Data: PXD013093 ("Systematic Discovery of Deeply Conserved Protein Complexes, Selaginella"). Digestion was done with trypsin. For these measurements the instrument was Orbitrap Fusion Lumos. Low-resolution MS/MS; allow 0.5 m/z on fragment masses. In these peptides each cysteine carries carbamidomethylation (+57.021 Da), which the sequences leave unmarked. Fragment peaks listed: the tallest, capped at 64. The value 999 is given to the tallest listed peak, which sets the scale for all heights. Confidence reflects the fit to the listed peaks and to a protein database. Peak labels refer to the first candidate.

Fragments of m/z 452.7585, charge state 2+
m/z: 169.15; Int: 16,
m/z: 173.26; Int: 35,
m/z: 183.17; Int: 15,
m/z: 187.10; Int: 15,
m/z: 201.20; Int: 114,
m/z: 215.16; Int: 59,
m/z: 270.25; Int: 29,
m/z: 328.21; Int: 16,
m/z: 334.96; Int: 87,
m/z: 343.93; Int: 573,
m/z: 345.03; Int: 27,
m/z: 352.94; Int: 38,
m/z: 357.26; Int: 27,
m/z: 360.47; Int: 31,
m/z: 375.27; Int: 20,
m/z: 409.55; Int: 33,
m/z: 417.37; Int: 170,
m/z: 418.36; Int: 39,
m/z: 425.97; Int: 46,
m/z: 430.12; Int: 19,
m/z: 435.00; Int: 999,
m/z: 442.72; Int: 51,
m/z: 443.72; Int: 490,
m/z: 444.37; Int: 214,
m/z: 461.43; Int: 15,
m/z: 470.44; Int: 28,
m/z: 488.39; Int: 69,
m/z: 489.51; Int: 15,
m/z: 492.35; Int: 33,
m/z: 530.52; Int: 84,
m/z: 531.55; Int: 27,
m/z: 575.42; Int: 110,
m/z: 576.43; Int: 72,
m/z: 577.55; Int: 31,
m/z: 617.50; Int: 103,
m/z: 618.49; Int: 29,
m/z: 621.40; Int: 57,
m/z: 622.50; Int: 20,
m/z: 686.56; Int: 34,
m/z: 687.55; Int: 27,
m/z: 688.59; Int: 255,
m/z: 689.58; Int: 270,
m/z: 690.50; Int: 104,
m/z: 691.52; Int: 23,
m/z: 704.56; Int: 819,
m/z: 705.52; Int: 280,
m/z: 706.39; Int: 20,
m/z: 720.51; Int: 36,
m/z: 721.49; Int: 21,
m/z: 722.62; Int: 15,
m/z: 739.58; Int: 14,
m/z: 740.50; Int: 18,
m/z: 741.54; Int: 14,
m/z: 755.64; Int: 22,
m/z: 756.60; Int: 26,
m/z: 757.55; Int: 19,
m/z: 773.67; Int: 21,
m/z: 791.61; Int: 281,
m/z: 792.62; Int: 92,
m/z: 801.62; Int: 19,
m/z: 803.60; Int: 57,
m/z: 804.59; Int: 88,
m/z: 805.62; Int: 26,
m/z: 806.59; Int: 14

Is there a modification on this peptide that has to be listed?
Modifications to report: none.

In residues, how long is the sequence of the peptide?
Length: 9 residues.

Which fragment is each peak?
| m/z | ion |
|---|---|
| 173.26 | a2 |
| 201.20 | b2 |
| 270.25 | b3-H2O |
| 343.93 | y7-H2O 2+ |
| 352.94 | y7 2+ |
| 357.26 | b4-H2O |
| 360.47 | y3 |
| 375.27 | b4 |
| 417.37 | y4 |
| 418.36 | y4 iso1 |
| 443.72 | precursor-H2O 2+ |
| 470.44 | b5-H2O |
| 488.39 | b5 |
| 489.51 | b5 iso1 |
| 530.52 | y5 |
| 531.55 | y5 iso1 |
| 617.50 | y6 |
| 618.49 | y6 iso1 |
| 686.56 | y7-H2O |
| 704.56 | y7 |
| 705.52 | y7 iso1 |
| 791.61 | y8 |
| 792.62 | y8 iso1 |

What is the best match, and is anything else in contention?
ISSSIGNVK
Est. probability: 99%

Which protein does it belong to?
Chalcone-flavonone isomerase family protein (SELMODRAFT_151616, D8S0Y6), residues 178 to 186 (not unique: other genes encoding it, 1).